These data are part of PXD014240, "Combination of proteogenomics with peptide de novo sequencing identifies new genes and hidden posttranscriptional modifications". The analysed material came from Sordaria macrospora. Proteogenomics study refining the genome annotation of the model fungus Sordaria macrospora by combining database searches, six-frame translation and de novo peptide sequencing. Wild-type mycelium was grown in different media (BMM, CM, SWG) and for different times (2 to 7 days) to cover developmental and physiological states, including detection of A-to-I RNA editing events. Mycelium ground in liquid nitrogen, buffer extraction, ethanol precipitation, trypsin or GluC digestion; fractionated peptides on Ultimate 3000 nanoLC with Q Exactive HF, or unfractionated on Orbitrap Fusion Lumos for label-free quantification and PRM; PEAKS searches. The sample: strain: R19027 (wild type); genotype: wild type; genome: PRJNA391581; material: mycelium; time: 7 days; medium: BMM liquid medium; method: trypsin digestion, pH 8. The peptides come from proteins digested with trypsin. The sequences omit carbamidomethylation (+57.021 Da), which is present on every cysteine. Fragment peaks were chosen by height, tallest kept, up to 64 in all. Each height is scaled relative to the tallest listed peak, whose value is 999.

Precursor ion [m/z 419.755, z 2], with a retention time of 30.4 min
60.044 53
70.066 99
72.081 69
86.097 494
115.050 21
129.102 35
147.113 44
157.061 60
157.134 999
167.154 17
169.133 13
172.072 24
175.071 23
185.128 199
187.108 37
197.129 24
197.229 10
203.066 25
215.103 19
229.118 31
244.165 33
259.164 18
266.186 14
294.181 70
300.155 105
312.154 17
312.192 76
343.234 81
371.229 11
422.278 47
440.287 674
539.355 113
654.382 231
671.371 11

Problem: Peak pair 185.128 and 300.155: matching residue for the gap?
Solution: The spacing of 115.027 matches aspartate (D), whose residue mass is 115.027.

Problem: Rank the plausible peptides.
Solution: AIDVPPVK - 99%

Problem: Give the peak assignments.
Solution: P immonium 70.07, V immonium 72.08, L/I immonium 86.10, y(1)-H2O 129.10, y(1) 147.11, a(2) 157.13, internal VP-CO 169.13, b(2) 185.13, internal DV-CO 187.11, internal VP 197.13, internal DV 215.10, internal ID 229.12, internal VPP 294.18, b(3) 300.16, internal DVP 312.15, y(3) 343.23, y(4)-H2O 422.28, y(4) 440.29, y(5) 539.36, y(6) 654.38

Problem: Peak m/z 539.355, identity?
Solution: The identity of the m/z 539.355 peak is y(5): the last 5 residues (VPPVK), charge 1+.

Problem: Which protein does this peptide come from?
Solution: MGS207 protein (SMACR_00451, A0A8S8ZTJ9), residues 22 to 29.

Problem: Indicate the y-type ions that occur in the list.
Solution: y1, y3, y4, y5 and y6.

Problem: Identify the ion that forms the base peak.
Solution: The m/z 157.134 peak is a(2), meaning the first 2 residues (AI), charge 1+, minus CO.